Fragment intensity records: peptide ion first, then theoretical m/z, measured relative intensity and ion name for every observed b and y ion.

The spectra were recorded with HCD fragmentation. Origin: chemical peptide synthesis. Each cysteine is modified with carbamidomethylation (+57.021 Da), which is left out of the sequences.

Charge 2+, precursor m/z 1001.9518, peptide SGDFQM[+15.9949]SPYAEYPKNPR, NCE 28
145.061 → 1 b2
175.119 → 5 y1
260.088 → 21 b3
272.172 → 63 y2
386.215 → 23 y3
407.156 → 12 b4
514.310 → 5 y4
535.215 → 17 b5
611.362 → 100 y5
617.814 → 9 y10²⁺
661.330 → 5 y11²⁺
682.250 → 14 b6
734.848 → 10 y12²⁺
769.282 → 17 b7
774.426 → 43 y6
798.877 → 11 y13²⁺
866.335 → 1 b8
872.412 → 26 y14²⁺
903.468 → 24 y7
929.925 → 6 y15²⁺
958.436 → 3 y16²⁺
974.505 → 20 y8
1029.398 → 5 b9
1100.435 → 4 b10
1137.569 → 7 y9
1229.478 → 7 b11
1234.621 → 72 y10
1321.654 → 36 y11
1392.541 → 6 b12
1468.689 → 12 y12
1596.748 → 2 y13
1731.732 → 5 b15

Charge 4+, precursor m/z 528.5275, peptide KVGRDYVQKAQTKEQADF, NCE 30
166.086 → 100 y1
281.113 → 33 y2
473.759 → 8 b8²⁺
537.806 → 8 b9²⁺
610.999 → 8 b16³⁺
628.646 → 17 y16³⁺
649.341 → 58 b17³⁺

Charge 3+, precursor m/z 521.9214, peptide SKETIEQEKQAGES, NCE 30
106.050 → 100 y1
216.134 → 25 b2
344.679 → 5 b6²⁺
345.177 → 15 b3
408.709 → 4 b7²⁺
446.225 → 26 b4
473.230 → 6 b8²⁺
559.309 → 42 b5
601.307 → 28 b10²⁺
619.305 → 21 y6
636.825 → 14 b11²⁺
665.336 → 27 b12²⁺
688.351 → 25 b6
729.857 → 30 b13²⁺
748.347 → 13 y7
816.410 → 12 b7
876.406 → 5 y8
945.452 → 12 b8
1073.547 → 6 b9

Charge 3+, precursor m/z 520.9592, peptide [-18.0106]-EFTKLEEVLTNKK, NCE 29
147.113 → 8 y1
245.653 → 9 y4²⁺
259.108 → 2 b2
275.208 → 10 y2
302.195 → 35 y5²⁺
351.729 → 20 y6²⁺
360.155 → 4 b3
365.692 → 2 b6²⁺
389.251 → 18 y3
416.250 → 4 y7²⁺
430.213 → 5 b7²⁺
479.748 → 2 b8²⁺
480.772 → 3 y8²⁺
488.250 → 8 b4
490.298 → 100 y4
537.314 → 11 y9²⁺
601.334 → 27 b5
603.382 → 90 y5
651.885 → 10 y11²⁺
702.451 → 18 y6
730.377 → 30 b6
831.493 → 8 y7
859.420 → 77 b7
958.488 → 43 b8
1071.572 → 3 b9

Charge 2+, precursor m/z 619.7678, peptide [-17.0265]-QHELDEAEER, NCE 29
175.119 → 12 y1
249.098 → 97 b2
304.162 → 26 y2
378.141 → 100 b3
433.204 → 12 y3
491.225 → 26 b4
504.241 → 26 y4
564.252 → 4 y9²⁺
606.252 → 30 b5
633.284 → 38 y5
735.294 → 14 b6
748.311 → 86 y6
806.332 → 5 b7
861.395 → 55 y7
935.374 → 6 b8
990.437 → 57 y8
1064.417 → 3 b9